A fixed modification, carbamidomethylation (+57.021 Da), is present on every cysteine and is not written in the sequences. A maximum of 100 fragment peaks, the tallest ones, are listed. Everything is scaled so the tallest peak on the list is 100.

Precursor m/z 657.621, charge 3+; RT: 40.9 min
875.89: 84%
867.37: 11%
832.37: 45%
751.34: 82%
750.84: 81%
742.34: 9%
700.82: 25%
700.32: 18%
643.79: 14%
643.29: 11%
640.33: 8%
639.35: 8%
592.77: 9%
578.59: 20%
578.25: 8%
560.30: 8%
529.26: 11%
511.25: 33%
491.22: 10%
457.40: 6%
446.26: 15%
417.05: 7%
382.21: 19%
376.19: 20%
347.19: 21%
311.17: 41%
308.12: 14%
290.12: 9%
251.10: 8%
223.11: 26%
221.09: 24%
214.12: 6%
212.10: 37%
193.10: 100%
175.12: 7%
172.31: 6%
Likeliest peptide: GYSYTNTTTYRGDDSNR
Estimated probability: 0.99
Molecular formula: C81H119N25O33; Theoretical neutral mass: 1969.8402 Da; Species: Ramazzottius varieornatus; Order not fixed by the main ion series: G1-Y2, T8-D13, S15-N16
Fragment assignments: 193.10 is a2 | 875.89 is y15 2+ | 751.34 is y13 2+ isotope | 750.84 is y13 2+ | 832.37 is y14 2+ | 223.11 is internal-YS-CO | 700.82 is y12 2+ isotope | 221.09 is b2 | 376.19 is y3 | 700.32 is y12 2+ | 643.79 is y11 2+ isotope | 308.12 is b3 | 867.37 is y15-NH3 2+ | 643.29 is y11 2+ | 491.22 is y4 | 592.77 is y10 2+ | 290.12 is b3-H2O | 251.10 is internal-YS | 175.12 is y1

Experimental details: Organisms in this study: Ramazzottius varieornatus and Hypsibius exemplaris. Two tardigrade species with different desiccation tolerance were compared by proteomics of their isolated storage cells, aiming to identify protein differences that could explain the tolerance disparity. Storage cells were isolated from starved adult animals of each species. Sample conditions: material: storage cells; treatment: starved 48 h. Protease: trypsin. The mass spectrometer used was Orbitrap Exploris 480, with HCD as the fragmentation method.